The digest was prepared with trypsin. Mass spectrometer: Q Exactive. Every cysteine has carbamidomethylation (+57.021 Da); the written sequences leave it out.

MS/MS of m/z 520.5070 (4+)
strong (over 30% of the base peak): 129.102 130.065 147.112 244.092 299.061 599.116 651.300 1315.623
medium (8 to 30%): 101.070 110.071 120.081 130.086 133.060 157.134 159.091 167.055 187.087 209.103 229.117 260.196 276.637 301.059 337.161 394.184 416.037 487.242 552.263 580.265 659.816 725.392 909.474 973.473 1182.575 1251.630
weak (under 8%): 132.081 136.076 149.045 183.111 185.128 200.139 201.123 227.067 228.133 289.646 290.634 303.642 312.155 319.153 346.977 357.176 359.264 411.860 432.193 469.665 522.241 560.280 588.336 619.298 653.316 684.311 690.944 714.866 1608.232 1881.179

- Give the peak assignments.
  y1 +K at 147.112 | y2 +L at 260.196 | y3 +V at 359.264 | y5 +ND at 588.336 | y6 +H at 725.392 | y8 +TM(ox) at 973.473 | y8++ at 487.242 | y11 +DQV at 1315.623 | y12++ +L at 714.866 | b2 +AH at 209.103 | b3 +Q at 337.161 | b4 +G at 394.184 | b5 +W at 580.265 | b5++ at 290.634 | b6 +A at 651.300 | y1-H2O at 129.102 | y1-NH3 at 130.086 | y8-CH4SO at 909.474 | y11-CH4SO at 1251.630 | b3-H2O at 319.153 | a5 at 552.263 | internal AL-CO at 157.134 | internal VT-H2O at 183.111 | internal AL at 185.128 | internal QV-CO at 200.139 | internal VT at 201.123 | internal QV at 228.133 | internal LD at 229.117 | internal DQ at 244.092 | internal LDQ at 357.176 | imm(Q) at 101.070 | imm(H) at 110.071 | imm(W) at 159.091

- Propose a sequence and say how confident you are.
  * AHQGWALDQVTM(ox)HNDVLK | secure